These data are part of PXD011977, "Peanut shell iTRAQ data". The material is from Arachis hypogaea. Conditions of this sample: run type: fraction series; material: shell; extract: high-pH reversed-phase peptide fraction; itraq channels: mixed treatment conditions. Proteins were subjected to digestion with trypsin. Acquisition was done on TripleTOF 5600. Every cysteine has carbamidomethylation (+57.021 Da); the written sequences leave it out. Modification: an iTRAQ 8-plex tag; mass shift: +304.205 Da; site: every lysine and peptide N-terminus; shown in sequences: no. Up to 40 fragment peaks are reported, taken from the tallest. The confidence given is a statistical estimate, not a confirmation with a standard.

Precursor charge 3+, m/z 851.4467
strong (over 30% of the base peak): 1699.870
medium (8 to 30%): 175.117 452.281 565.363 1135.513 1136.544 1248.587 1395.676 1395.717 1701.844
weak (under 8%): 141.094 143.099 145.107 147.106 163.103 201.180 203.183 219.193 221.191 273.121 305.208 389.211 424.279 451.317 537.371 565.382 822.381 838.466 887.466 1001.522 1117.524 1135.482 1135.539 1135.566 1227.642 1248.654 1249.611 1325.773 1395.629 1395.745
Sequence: KTMEINPENPIMEELR
Reliability: 0.90
Next best: -
Modified residues: only the fixed ones
Calculated monoisotopic mass: 2551.3600 Da
Explained intensity: 6%
Precursor neutral mass: 2551.318 Da
Stretches of unproven order: K1-N6, P7-E8, P10-L15
Peak identities:
mz,ion
175.117,y_1
887.466,y_7
1001.522,y_8
1325.773,b_6